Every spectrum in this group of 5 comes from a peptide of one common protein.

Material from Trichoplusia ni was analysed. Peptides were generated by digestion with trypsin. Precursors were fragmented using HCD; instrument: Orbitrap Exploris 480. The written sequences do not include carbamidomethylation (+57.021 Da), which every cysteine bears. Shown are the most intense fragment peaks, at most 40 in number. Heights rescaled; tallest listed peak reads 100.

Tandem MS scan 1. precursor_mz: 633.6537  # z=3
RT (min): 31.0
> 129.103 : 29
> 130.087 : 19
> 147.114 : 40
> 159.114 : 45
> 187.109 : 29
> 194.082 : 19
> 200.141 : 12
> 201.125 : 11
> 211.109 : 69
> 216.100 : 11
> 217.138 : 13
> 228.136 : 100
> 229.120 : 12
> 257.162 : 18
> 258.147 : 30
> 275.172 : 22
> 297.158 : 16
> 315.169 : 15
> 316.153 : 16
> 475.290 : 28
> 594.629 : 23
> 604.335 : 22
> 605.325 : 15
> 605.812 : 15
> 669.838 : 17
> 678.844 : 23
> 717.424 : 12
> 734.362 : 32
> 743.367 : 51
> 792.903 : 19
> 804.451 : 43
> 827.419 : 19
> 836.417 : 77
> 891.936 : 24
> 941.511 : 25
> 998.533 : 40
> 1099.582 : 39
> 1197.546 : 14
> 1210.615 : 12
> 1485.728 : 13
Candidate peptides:
* VQSVEEQTGHSIESLQK - 0.99
Marked peaks:
> 129.103 : 29 y(1)-H2O
> 130.087 : 19 y(1)-NH3
> 147.114 : 40 y(1)
> 159.114 : 45 internal-SV-CO
> 187.109 : 29 internal-SV
> 194.082 : 19 unassigned
> 200.141 : 12 a(2)
> 201.125 : 11 internal-SI
> 211.109 : 69 b(2)-NH3
> 216.100 : 11 internal-QS
> 217.138 : 13 unassigned
> 228.136 : 100 b(2)
> 229.120 : 12 internal-VE
> 257.162 : 18 y(2)-H2O
> 258.147 : 30 y(2)-NH3
> 275.172 : 22 y(2)
> 297.158 : 16 b(3)-H2O
> 315.169 : 15 b(3)
> 316.153 : 16 internal-SVE
> 475.290 : 28 y(4)
> 594.629 : 23 unassigned
> 604.335 : 22 y(5)
> 605.325 : 15 y(11)-H2O++
> 605.812 : 15 y(11)-NH3++
> 669.838 : 17 y(12)-H2O++
> 678.844 : 23 y(12)++
> 717.424 : 12 y(6)
> 734.362 : 32 y(13)-H2O++
> 743.367 : 51 y(13)++
> 792.903 : 19 y(14)++
> 804.451 : 43 y(7)
> 827.419 : 19 y(15)-H2O++
> 836.417 : 77 y(15)++
> 891.936 : 24 y(16)-NH3++
> 941.511 : 25 y(8)
> 998.533 : 40 y(9)
> 1099.582 : 39 y(10)
> 1197.546 : 14 unassigned
> 1210.615 : 12 y(11)-NH3
> 1485.728 : 13 y(13)

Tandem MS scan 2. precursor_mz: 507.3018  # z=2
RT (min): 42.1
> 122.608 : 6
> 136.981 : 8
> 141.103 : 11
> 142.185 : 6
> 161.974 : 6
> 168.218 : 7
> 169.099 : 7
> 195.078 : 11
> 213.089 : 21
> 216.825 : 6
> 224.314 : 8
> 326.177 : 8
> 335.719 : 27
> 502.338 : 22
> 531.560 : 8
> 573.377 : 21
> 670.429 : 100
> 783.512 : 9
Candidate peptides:
* ETLPATILR - 0.99
Marked peaks:
> 122.608 : 6 unassigned
> 136.981 : 8 unassigned
> 141.103 : 11 internal-PA-CO
> 142.185 : 6 unassigned
> 161.974 : 6 unassigned
> 168.218 : 7 unassigned
> 169.099 : 7 internal-PA
> 195.078 : 11 unassigned
> 213.089 : 21 b(2)-H2O
> 216.825 : 6 unassigned
> 224.314 : 8 unassigned
> 326.177 : 8 b(3)-H2O
> 335.719 : 27 y(6)++
> 502.338 : 22 y(4)
> 531.560 : 8 unassigned
> 573.377 : 21 y(5)
> 670.429 : 100 y(6)
> 783.512 : 9 y(7)

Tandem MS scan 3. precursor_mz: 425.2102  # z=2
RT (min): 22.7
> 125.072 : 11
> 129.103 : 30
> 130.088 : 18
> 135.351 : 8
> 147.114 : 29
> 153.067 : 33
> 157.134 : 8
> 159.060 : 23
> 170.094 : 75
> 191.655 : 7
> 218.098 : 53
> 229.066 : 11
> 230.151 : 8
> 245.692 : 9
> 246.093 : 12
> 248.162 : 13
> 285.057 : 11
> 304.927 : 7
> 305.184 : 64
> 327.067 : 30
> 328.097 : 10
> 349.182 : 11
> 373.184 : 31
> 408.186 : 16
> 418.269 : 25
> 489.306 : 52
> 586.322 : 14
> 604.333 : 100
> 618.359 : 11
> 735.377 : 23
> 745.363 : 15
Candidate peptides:
* NMDALGTK - 0.99
Marked peaks:
> 125.072 : 11 unassigned
> 129.103 : 30 y(1)-H2O
> 130.088 : 18 y(1)-NH3
> 135.351 : 8 unassigned
> 147.114 : 29 y(1)
> 153.067 : 33 unassigned
> 157.134 : 8 unassigned
> 159.060 : 23 unassigned
> 170.094 : 75 unassigned
> 191.655 : 7 unassigned
> 218.098 : 53 a(2)
> 229.066 : 11 b(2)-NH3
> 230.151 : 8 y(2)-H2O
> 245.692 : 9 unassigned
> 246.093 : 12 b(2)
> 248.162 : 13 y(2)
> 285.057 : 11 unassigned
> 304.927 : 7 unassigned
> 305.184 : 64 y(3)
> 327.067 : 30 unassigned
> 328.097 : 10 unassigned
> 349.182 : 11 unassigned
> 373.184 : 31 unassigned
> 408.186 : 16 unassigned
> 418.269 : 25 y(4)
> 489.306 : 52 y(5)
> 586.322 : 14 y(6)-H2O
> 604.333 : 100 y(6)
> 618.359 : 11 unassigned
> 735.377 : 23 y(7)
> 745.363 : 15 unassigned

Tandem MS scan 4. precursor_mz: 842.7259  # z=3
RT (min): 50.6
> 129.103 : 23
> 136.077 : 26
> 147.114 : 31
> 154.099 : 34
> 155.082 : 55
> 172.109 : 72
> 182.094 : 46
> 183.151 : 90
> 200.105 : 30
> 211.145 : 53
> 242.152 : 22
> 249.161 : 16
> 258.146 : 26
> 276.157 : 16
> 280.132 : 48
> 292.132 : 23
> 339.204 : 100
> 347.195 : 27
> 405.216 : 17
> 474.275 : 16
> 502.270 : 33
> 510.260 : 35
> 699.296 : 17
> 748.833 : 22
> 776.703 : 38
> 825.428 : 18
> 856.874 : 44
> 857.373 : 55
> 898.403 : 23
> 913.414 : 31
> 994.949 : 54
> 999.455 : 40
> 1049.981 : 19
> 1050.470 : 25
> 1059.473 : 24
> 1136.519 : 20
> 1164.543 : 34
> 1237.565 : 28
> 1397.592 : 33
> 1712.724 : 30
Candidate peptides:
* QAPLQYLSEVCTHTCEVYAEK - 0.99
Marked peaks:
> 129.103 : 23 y(1)-H2O
> 136.077 : 26 immonium Y
> 147.114 : 31 y(1)
> 154.099 : 34 unassigned
> 155.082 : 55 unassigned
> 172.109 : 72 a(2)
> 182.094 : 46 b(2)-H2O
> 183.151 : 90 internal-PL-CO
> 200.105 : 30 b(2)
> 211.145 : 53 internal-PL
> 242.152 : 22 internal-LQ
> 249.161 : 16 unassigned
> 258.146 : 26 y(2)-H2O
> 276.157 : 16 y(2)
> 280.132 : 48 b(3)-NH3
> 292.132 : 23 internal-QY
> 339.204 : 100 internal-PLQ
> 347.195 : 27 y(3)
> 405.216 : 17 internal-LQY
> 474.275 : 16 unassigned
> 502.270 : 33 internal-PLQY
> 510.260 : 35 y(4)
> 699.296 : 17 y(11)++
> 748.833 : 22 y(12)++
> 776.703 : 38 unassigned
> 825.428 : 18 unassigned
> 856.874 : 44 y(14)++
> 857.373 : 55 y(14)++ iso1
> 898.403 : 23 y(7)
> 913.414 : 31 y(15)++
> 994.949 : 54 y(16)++
> 999.455 : 40 y(8)
> 1049.981 : 19 y(17)-H2O++
> 1050.470 : 25 y(17)-NH3++
> 1059.473 : 24 unassigned
> 1136.519 : 20 y(9)
> 1164.543 : 34 unassigned
> 1237.565 : 28 y(10)
> 1397.592 : 33 y(11)
> 1712.724 : 30 y(14)

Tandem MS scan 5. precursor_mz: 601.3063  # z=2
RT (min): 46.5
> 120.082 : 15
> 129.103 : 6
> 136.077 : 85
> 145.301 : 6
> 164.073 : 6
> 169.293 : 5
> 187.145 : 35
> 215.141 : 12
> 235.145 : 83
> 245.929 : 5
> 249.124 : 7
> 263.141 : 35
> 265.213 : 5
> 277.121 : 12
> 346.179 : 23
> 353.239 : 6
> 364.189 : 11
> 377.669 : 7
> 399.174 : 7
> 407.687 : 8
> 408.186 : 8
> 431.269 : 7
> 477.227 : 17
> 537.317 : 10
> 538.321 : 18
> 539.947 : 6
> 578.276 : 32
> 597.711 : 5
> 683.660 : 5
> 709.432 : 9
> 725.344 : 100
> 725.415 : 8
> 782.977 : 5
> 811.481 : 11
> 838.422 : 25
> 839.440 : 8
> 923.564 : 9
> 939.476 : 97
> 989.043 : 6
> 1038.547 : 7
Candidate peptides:
* YVTIFTGMNR - 0.99
Marked peaks:
> 120.082 : 15 immonium F
> 129.103 : 6 unassigned
> 136.077 : 85 immonium Y
> 145.301 : 6 unassigned
> 164.073 : 6 unassigned
> 169.293 : 5 unassigned
> 187.145 : 35 internal-TI-CO
> 215.141 : 12 internal-TI
> 235.145 : 83 a(2)
> 245.929 : 5 unassigned
> 249.124 : 7 internal-FT
> 263.141 : 35 b(2)
> 265.213 : 5 unassigned
> 277.121 : 12 unassigned
> 346.179 : 23 b(3)-H2O
> 353.239 : 6 unassigned
> 364.189 : 11 b(3)
> 377.669 : 7 unassigned
> 399.174 : 7 unassigned
> 407.687 : 8 unassigned
> 408.186 : 8 unassigned
> 431.269 : 7 unassigned
> 477.227 : 17 y(4)
> 537.317 : 10 unassigned
> 538.321 : 18 unassigned
> 539.947 : 6 unassigned
> 578.276 : 32 y(5)
> 597.711 : 5 unassigned
> 683.660 : 5 unassigned
> 709.432 : 9 unassigned
> 725.344 : 100 y(6)
> 725.415 : 8 unassigned
> 782.977 : 5 unassigned
> 811.481 : 11 unassigned
> 838.422 : 25 y(7)
> 839.440 : 8 unassigned
> 923.564 : 9 unassigned
> 939.476 : 97 y(8)
> 989.043 : 6 unassigned
> 1038.547 : 7 y(9)

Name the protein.
Conserved oligomeric Golgi complex subunit 7 (LOC113492313, A0A7E5VBA7).

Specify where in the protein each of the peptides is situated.
VQSVEEQTGHSIESLQK (90-106), YVTIFTGMNR (209-218), ETLPATILR (339-347), QAPLQYLSEVCTHTCEVYAEK (599-619), NMDALGTK (625-632).

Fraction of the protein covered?
65 out of 672 residues (10%).